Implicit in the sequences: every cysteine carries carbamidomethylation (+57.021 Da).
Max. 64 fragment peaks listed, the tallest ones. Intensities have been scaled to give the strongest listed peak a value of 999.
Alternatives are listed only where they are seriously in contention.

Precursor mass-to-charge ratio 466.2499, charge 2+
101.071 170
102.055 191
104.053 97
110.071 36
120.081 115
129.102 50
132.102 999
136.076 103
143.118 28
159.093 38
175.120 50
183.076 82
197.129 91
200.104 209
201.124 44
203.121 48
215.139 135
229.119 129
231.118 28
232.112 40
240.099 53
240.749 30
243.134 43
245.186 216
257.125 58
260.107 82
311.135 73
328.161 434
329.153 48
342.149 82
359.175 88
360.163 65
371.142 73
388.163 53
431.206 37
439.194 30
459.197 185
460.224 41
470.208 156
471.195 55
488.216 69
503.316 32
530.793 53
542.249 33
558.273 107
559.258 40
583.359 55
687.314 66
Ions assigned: 101.07 [immonium Q], 102.06 [immonium E], 104.05 [immonium M], 132.10 [y1], 183.08 [b2-NH3], 200.10 [b2], 201.12 [int VE-CO], 203.12 [int MV-CO], 215.14 [int EI-CO], 229.12 [int VE], 231.12 [int MV], 232.11 [int QM-CO], 243.13 [int EI], 245.19 [y2], 257.13 [int QQ], 260.11 [int QM], 311.14 [b3-NH3], 328.16 [b3], 359.18 [int QMV], 388.16 [int QQM], 431.21 [a4], 459.20 [b4], 488.22 [int QMVE], 558.27 [b5], 687.31 [b6]
Call: AQQMVEIL
ID confidence: 99%
Other possibilities: none
PTMs: none
Elemental formula: C40H70N10O13S
Calculated monoisotopic mass: 930.4845 Da
Bond coverage: 6 of 7
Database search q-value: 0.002
Termini: one end was not made by the enzyme
Order not shown by the fragments: A1-Q2

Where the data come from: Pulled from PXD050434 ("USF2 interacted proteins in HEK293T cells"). Material from Homo sapiens was analysed. Enzyme used for proteolysis: trypsin. How were the spectra acquired? On Orbitrap Exploris 240, using HCD.